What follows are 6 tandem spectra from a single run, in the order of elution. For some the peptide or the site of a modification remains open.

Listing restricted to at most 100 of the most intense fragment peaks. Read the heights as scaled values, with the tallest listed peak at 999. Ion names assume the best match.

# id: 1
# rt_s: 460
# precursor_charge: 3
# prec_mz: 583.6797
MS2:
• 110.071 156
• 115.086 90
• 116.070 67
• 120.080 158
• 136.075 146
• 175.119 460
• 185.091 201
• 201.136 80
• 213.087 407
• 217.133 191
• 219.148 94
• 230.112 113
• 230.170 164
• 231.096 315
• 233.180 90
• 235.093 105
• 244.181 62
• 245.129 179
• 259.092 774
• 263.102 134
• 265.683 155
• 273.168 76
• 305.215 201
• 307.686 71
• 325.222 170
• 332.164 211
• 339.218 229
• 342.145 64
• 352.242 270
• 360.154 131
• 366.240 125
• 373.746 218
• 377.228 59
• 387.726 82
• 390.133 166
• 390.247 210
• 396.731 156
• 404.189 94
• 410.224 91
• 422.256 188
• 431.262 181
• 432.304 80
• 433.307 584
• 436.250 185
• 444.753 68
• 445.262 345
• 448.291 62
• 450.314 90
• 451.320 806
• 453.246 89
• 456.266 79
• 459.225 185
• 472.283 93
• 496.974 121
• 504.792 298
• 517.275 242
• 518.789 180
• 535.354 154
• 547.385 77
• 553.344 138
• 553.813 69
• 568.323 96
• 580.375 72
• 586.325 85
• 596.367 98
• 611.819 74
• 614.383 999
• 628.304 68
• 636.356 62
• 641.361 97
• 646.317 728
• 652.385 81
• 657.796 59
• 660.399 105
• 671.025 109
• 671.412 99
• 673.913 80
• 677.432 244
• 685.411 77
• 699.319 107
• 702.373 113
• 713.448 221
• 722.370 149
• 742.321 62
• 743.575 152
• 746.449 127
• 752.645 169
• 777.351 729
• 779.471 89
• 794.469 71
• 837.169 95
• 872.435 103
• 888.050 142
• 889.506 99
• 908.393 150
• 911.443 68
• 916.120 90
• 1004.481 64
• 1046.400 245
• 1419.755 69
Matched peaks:
451.32	y1+ +K(tmtpro)
614.38	y2+ +Y
713.45	y3+ +V
433.31	b1+ +(tmtpro)-K
265.68	b2++ +P
677.43	b3+ +F
339.22	b3++
889.51	b5+ +PD
445.26	b5++
518.79	b6++ +F
568.32	b7++ +V
596.37	y2-H2O+
660.40	b3-NH3+
436.25	b5-H2O++
360.15	int. FPD
120.08	imm F
136.08	imm Y
305.22	tag ion
Possible sequences:
* (tmtpro)-KPFPDFVYK(tmtpro) (0.65)
* K(tmtpro)PFPDFVYK(tmtpro) (0.05)
Localization is not certain.

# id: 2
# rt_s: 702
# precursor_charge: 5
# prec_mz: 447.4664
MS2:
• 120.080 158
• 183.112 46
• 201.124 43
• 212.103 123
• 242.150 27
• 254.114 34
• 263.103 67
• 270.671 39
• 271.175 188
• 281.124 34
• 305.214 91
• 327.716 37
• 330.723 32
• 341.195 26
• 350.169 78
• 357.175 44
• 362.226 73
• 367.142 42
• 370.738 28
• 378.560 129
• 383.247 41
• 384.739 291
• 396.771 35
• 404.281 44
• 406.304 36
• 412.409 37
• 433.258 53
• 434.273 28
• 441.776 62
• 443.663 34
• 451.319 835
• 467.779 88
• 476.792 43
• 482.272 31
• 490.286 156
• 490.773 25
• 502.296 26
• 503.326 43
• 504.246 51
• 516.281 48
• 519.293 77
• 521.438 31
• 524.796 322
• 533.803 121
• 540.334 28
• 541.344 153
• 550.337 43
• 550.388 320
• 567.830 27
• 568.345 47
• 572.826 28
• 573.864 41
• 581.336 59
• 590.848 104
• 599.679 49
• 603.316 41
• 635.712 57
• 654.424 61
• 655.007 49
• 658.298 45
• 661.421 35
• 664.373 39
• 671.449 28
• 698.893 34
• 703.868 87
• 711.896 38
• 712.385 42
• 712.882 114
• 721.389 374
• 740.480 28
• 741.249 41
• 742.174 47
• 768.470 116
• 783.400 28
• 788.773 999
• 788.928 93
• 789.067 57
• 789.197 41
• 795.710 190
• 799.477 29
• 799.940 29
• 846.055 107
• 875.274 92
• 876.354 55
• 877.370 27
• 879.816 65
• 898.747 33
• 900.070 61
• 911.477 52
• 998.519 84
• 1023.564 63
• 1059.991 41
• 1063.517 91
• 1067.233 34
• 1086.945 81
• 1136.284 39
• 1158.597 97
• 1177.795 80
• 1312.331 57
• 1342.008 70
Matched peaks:
451.32	y1+ +K(tmtpro)
550.39	y2+ +V
404.28	b1+ +(tmtpro)-V
541.34	b2+ +H
271.18	b2++
654.42	b3+ +I
327.72	b3++
768.47	b4+ +N
384.74	b4++
433.26	b5++ +P
490.29	b6++ +N
533.80	b7++ +S
721.39	b10++ +LFD
661.42	y3-NH3+
524.80	b7-H2O++
581.34	b8-H2O++
712.39	b10-H2O++
712.88	b10-NH3++
443.66	precursor-H2O^5
183.11	int. SL-H2O
201.12	int. SL
212.10	int. NP
242.15	int. IQ
263.10	int. FD
357.18	int. DIQ
504.25	int. FDIQ
120.08	imm F
305.21	tag ion
Possible sequences:
* (tmtpro)-VHINPNSLFDIQVK(tmtpro) with an M+1 precursor (0.99)
Monoisotopic mass: 2231.2923 Da | Bond coverage: 10 of 13 | Protein: Glycogen phosphorylase, muscle form (PYGM, P11217) | Protein positions: 556-569 | Stretches of unproven order: L8-D10, I11-Q12

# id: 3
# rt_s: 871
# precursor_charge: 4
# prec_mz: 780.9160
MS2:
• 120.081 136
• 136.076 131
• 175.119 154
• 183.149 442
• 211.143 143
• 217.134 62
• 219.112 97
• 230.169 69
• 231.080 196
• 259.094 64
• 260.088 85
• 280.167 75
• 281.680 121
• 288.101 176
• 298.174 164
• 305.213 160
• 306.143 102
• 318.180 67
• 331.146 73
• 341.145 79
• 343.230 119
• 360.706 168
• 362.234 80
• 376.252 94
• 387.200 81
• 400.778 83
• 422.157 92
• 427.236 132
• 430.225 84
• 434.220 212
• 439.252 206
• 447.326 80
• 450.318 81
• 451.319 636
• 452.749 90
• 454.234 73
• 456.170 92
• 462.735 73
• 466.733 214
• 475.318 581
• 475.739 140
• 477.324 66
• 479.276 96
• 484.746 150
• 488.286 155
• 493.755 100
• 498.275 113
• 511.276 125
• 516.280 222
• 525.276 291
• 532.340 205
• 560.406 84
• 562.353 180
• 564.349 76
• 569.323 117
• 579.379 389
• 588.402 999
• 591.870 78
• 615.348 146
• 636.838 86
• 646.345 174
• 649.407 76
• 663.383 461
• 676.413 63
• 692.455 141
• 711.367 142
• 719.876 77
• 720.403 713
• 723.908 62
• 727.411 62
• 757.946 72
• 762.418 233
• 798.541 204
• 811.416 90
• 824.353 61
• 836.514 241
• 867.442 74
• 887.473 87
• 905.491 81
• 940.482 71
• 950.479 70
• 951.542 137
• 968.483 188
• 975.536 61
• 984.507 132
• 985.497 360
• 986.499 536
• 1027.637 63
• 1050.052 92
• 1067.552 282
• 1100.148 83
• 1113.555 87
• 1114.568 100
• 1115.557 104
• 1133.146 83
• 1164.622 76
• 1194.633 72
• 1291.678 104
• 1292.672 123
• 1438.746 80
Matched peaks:
451.32	y1+ +K(tmtpro)
579.38	y2+ +Q
692.46	y3+ +L
836.51	y5+ +GS
951.54	y6+ +D
1194.63	y8+ +NE
1291.68	y9+ +P
646.35	y9++
1438.75	y10+ +F
719.88	y10++
362.23	b1+ +(tmtpro)-G
475.32	b2+ +I
532.34	b3+ +G
663.38	b4+ +M
720.40	b5+ +G
867.44	b6+ +M(ox)
968.48	b7+ +T
1067.55	b8+ +V
562.35	y2-NH3+
281.68	y2-NH3++
711.37	y10-NH3++
950.48	b7-H2O+
447.33	a2+
260.09	int. DGS
280.17	int. TVP-H2O
298.17	int. TVP
306.14	int. SFA
318.18	int. FAV
341.15	int. PNE
456.17	int. PNED
516.28	int. PISFA
615.35	int. PISFAV
120.08	imm F
305.21	tag ion
1292.67	y9+ M+1
Possible sequences:
* (tmtpro)-GIGMGM(ox)TVPISFAVFPNEDGSLQK(tmtpro) with an M+1 precursor (0.99)
Monoisotopic mass: 3118.6328 Da | Bond coverage: 16 of 23 | Protein: Heme-binding protein 1 (HEBP1, Q9NRV9) | Protein positions: 73-96 | Stretches of unproven order: P9-V14, N17-E18, G20-S21

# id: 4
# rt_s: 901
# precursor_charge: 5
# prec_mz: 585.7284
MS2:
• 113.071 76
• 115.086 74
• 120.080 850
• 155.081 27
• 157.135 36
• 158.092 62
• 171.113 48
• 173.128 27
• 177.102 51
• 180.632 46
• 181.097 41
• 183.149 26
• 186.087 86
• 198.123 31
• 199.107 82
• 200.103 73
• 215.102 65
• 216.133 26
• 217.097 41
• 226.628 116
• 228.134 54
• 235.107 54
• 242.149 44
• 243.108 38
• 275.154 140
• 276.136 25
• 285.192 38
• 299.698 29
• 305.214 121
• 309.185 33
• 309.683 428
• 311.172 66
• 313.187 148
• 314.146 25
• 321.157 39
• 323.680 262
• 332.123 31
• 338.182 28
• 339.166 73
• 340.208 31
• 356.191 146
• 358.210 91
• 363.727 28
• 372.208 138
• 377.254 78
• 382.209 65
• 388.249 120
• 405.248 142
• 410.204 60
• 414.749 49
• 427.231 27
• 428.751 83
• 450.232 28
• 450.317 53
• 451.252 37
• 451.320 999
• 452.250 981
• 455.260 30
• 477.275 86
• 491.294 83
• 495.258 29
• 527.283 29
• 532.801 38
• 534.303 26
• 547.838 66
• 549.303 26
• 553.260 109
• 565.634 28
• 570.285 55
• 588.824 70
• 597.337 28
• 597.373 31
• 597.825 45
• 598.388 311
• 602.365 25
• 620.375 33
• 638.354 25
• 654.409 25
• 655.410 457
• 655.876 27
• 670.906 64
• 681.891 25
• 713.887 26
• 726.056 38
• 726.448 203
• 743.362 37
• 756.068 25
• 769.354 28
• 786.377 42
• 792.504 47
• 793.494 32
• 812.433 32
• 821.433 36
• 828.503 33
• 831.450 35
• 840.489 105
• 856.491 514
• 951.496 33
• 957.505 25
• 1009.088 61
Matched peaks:
451.32	y1+ +K(tmtpro)
598.39	y2+ +F
299.70	y2++
655.41	y3+ +G
726.45	y4+ +A
363.73	y4++
452.25	b1+ +(tmtpro)-M(ox)
549.30	b2+ +P
856.49	b5+ +PPL
597.34	b8-NH3++
821.43	b12-NH3++
171.11	int. PT-CO
181.10	int. PT-H2O
199.11	int. PT
200.10	int. AGA
215.10	int. VD
217.10	int. FS-H2O
235.11	int. FS
242.15	int. LAG
276.14	int. AGF
313.19	int. LAGA
405.25	int. PPPL
120.08	imm F
305.21	tag ion
Possible sequences:
* (tmtpro)-M(ox)PPPLPTRVDFSLAGALN(deam)AGFK(tmtpro) (0.65)
* (tmtpro)-M(ox)PPPLPTRVDFSLAGALNAGFK(tmtpro) with an M+1 precursor (0.20)
Deamidation and a 13C precursor both add about 1 Da.
Protein: Glial fibrillary acidic protein (GFAP, P14136) | Protein positions: 42-63

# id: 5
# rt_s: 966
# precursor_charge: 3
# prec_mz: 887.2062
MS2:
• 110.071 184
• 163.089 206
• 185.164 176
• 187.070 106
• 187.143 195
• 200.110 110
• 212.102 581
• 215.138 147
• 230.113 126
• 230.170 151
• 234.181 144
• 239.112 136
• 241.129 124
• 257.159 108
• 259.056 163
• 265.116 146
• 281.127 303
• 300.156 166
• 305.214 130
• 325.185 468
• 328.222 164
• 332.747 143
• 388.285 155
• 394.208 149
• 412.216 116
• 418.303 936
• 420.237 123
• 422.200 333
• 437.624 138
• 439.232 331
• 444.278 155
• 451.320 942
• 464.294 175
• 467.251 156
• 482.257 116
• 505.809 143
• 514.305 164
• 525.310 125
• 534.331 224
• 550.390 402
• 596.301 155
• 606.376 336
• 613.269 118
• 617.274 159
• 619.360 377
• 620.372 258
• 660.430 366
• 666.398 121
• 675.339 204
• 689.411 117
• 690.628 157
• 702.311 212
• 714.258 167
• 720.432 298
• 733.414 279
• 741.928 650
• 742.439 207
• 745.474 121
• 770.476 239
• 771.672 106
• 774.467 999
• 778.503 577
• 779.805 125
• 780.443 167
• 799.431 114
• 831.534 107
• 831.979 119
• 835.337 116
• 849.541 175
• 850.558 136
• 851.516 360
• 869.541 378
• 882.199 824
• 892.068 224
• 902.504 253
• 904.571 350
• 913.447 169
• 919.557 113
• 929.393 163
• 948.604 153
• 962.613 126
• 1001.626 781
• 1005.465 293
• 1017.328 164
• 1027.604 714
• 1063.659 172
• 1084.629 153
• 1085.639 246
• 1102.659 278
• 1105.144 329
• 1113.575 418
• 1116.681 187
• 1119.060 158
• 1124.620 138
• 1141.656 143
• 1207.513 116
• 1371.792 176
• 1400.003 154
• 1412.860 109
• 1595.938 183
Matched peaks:
451.32	y1+ +K(tmtpro)
550.39	y2+ +V
778.50	y4+ +DI
849.54	y5+ +A
962.61	y6+ +L
1063.66	y7+ +T
418.30	b1+ +(tmtpro)-I
660.43	b3+ +LE
774.47	b4+ +N
741.93	b11++
1595.94	b12+ +I
831.53	y5-H2O+
869.54	b5-H2O+
619.36	b9-NH3++
733.41	b11-NH3++
212.10	int. GGP
300.16	int. LAD
328.22	int. IIT
305.21	tag ion
Possible sequences:
* (tmtpro)-ILENLRGGPN(deam)IITLADIVK(tmtpro) with an M+1 precursor (0.80)
* (tmtpro)-ILEN(deam)LRGGPNIITLADIVK(tmtpro) with an M+1 precursor (0.10)

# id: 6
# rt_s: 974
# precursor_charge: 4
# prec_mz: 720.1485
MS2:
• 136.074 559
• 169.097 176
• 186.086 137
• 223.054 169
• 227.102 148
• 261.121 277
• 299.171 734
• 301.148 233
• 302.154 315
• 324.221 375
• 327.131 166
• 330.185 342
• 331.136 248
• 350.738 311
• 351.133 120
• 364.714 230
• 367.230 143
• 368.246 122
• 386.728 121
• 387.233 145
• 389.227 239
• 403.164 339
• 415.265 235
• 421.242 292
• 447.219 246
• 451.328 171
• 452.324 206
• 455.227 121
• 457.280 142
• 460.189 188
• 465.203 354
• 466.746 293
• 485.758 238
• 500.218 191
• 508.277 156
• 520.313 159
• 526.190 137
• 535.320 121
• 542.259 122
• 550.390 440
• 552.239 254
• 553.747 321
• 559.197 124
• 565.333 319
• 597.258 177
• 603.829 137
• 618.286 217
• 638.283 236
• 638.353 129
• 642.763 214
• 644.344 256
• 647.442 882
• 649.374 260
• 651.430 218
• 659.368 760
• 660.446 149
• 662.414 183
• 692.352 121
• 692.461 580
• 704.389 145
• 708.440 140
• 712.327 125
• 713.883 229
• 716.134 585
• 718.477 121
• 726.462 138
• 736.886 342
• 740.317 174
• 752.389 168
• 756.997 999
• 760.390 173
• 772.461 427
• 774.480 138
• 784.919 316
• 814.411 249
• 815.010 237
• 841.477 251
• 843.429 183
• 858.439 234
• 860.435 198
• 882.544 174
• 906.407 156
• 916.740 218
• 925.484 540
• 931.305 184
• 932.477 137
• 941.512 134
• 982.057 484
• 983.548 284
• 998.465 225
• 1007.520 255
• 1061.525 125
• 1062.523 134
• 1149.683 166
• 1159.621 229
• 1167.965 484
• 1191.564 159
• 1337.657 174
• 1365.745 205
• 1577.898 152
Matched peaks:
451.33	y1+ +K(tmtpro)
550.39	y2+ +V
647.44	y3+ +P
324.22	y3++
718.48	y4+ +A
565.33	y8++
1159.62	y18++
659.37	b4+
772.46	b5+ +L
932.48	b6+ +C(cam)
1061.53	b7+ +E
415.27	y5-NH3++
638.35	y9-NH3++
136.07	imm Y
1062.52	b7+ M+1
Possible sequences:
* (tmtpro)-DGT(-h2o)VLC(cam)ELINALYPEGQAPVK(tmtpro) (0.55)
* (tmtpro)-D(-h2o)GTVLC(cam)ELINALYPEGQAPVK(tmtpro) (0.30)
Localization is not certain.
Protein: Transgelin-2 (TAGLN2, P37802) | Protein positions: 58-78

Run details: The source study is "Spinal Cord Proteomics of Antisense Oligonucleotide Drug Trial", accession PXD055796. Derived from Homo sapiens. The digesting enzyme was trypsin. The spectra come from Orbitrap Astral, and fragmentation was by HCD.